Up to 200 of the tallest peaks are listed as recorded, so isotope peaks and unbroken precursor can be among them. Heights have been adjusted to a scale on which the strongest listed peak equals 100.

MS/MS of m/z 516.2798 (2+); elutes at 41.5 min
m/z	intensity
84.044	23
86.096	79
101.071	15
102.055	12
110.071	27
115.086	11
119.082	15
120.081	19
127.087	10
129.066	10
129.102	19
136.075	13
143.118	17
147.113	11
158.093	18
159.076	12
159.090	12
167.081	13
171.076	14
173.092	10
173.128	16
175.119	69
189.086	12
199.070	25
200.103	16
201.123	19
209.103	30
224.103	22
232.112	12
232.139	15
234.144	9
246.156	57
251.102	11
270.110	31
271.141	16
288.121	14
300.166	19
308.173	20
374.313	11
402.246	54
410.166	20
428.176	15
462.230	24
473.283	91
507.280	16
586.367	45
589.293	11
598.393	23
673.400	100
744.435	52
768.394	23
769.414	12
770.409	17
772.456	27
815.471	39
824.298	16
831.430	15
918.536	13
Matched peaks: [(84.044, "E-H2O immonium"), (86.096, "L/I immonium"), (101.071, "internal AG-CO"), (102.055, "a1"), (129.066, "internal AG"), (158.093, "y1-NH3"), (159.076, "internal SA"), (173.128, "internal SL-CO"), (175.119, "y1"), (189.086, "a2"), (199.070, "b2-H2O"), (201.123, "internal SL"), (232.139, "y2"), (270.110, "b3-H2O"), (288.121, "b3"), (402.246, "y4"), (428.176, "b5-H2O"), (473.283, "y5"), (586.367, "y6"), (673.400, "y7"), (744.435, "y8"), (815.471, "y9")]
Best match: ESAASLAGLGR [very strong]
Formula: C42H74N14O16 | Calculated mass: 1030.5407 Da | Bond coverage: 8 of 10 | Residues the ladder does not order: E1-S2, G8-L9

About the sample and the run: The sample analysed here came from Toxoplasma gondii ME49. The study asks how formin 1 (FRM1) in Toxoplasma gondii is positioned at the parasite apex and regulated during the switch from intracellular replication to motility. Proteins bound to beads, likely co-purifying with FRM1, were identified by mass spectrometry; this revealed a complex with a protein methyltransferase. Sample details: strain: ME49; extract: in-gel tryptic digest. Peptides were generated by digestion with trypsin. Data acquired on Orbitrap Eclipse.